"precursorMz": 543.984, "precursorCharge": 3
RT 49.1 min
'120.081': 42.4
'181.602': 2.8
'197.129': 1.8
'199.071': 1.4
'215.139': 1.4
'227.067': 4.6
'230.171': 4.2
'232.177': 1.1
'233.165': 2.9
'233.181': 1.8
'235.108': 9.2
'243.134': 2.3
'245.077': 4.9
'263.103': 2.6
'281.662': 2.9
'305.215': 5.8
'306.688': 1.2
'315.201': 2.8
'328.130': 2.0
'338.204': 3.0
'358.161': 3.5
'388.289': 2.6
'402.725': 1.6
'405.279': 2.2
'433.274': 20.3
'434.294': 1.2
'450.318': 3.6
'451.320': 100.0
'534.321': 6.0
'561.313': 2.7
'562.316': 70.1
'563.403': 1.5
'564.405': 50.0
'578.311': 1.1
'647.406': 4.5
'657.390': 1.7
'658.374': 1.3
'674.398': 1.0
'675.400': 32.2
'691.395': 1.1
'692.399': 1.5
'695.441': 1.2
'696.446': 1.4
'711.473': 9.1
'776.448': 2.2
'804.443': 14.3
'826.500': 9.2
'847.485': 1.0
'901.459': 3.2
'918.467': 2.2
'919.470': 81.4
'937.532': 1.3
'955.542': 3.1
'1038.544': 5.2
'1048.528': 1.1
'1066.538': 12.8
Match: (tmtpro)-QELEDFLK(tmtpro) (secure, 99%)
Monoisotopic mass: 1628.9271 Da | From protein: Rab GTPase-binding effector protein 1 (Rabep1, O35551) | Residues: 579-586 | Organism: Mus musculus
Peaks accounted for: 120.081: imm. F, 215.139: internal EL-CO, 227.067: internal ED-H2O, 235.108: internal DF-CO, 243.134: internal EL, 245.077: internal ED, 263.103: internal DF, 305.215: cleaved tag, 358.161: internal LED, 405.279: a1+, 433.274: b1+, 434.294: y1-NH3+, 451.320: y1+, 534.321: a2+, 562.316: b2+, 564.405: y2+, 647.406: a3+, 657.390: b3-H2O+, 658.374: b3-NH3+, 675.400: b3+, 711.473: y3+, 776.448: a4+, 804.443: b4+, 826.500: y4+, 901.459: b5-H2O+, 919.470: b5+, 937.532: y5-H2O+, 955.542: y5+, 1038.544: a6+, 1048.528: b6-H2O+, 1066.538: b6+

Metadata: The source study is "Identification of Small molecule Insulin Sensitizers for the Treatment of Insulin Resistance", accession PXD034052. The sample was sourced from Mus musculus. Conditions of this sample: multiplex: pooled TMTpro-16plex channels of mixed experimental conditions. Peptides were generated by digestion with trypsin. Run on Orbitrap Eclipse, fragmented with HCD.